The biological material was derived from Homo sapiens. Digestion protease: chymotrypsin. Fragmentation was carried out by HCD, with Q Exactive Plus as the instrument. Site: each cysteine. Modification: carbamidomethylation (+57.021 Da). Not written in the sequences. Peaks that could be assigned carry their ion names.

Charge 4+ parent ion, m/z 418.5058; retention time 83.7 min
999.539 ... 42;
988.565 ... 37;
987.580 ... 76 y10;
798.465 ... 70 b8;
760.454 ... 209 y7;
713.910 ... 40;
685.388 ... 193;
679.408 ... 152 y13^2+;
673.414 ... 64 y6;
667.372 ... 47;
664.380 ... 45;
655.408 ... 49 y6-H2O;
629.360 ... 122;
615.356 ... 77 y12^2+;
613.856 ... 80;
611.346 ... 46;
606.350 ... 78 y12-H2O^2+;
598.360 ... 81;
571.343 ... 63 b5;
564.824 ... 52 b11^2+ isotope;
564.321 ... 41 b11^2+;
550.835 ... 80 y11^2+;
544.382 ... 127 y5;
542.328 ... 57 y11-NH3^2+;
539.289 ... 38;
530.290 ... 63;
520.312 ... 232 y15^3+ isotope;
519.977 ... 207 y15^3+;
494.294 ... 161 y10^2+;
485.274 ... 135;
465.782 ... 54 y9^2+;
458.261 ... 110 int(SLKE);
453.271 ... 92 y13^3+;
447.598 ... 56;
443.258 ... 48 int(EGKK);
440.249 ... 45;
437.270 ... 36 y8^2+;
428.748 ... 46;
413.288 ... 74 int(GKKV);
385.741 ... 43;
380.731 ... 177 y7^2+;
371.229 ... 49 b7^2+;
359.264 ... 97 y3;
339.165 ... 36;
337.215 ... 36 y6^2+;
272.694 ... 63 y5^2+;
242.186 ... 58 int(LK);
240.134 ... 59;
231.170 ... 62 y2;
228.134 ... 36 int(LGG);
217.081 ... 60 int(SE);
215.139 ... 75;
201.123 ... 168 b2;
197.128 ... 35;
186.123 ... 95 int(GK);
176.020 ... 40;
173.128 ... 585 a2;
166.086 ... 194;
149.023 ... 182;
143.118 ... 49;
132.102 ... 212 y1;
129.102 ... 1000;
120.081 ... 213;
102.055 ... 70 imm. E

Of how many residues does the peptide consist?
Residue count: 16.

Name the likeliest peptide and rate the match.
ISLKELGGLSEGKKVL, confident, 99%